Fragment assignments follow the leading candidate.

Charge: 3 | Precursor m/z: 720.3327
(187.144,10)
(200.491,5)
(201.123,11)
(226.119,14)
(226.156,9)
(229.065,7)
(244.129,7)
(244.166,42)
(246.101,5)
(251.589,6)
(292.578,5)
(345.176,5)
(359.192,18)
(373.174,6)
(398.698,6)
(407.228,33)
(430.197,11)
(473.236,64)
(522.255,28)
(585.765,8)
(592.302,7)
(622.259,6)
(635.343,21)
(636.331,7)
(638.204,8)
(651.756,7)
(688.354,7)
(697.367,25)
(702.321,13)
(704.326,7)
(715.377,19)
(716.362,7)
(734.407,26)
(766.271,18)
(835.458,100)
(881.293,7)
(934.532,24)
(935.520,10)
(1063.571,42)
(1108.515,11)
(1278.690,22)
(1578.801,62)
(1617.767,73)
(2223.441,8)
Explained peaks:
int. VT 201.123
b2-H2O 226.119
y2-H2O 226.156
b2 244.129
y2 244.166
a3 345.176
y6-NH3 2+ 359.192
b3 373.174
y3 407.228
b4 430.197
y4 522.255
y5 635.343
b6 638.204
y12-H2O 2+ 688.354
y12 2+ 697.367
y6 734.407
b7 766.271
y7 835.458
b8 881.293
y8 934.532
y9 1063.571
y11 1278.690
y14 1578.801
ID: DKEGC[+47.9847]GQDSKEVTVIDYPK - fairly confident
PTMs: trioxidation on C5; Calculated mass: 2157.9736 Da; Source protein: PKD domain containing protein (Fjoh_1123, A5FKW5); Residues: 999-1017; Order taken from the database: D1-K2, S9-K10, P18-K19

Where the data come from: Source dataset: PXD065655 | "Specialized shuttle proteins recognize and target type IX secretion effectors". The sample was taken from Flavobacterium johnsoniae. Sample conditions: strain: CJ1827 (streptomycin-resistant derivative of ATCC 17061); material: cell lysate; medium: Casitone Yeast Extract (CYE); extract: anti-GFP co-immunoprecipitation after DSSO cross-linking. The proteins had been digested by trypsin. Tandem mass spectra were obtained on Q Exactive Plus. These are deconvoluted peaks, so an ion of higher charge, the precursor included, can appear at its 1+ m/z.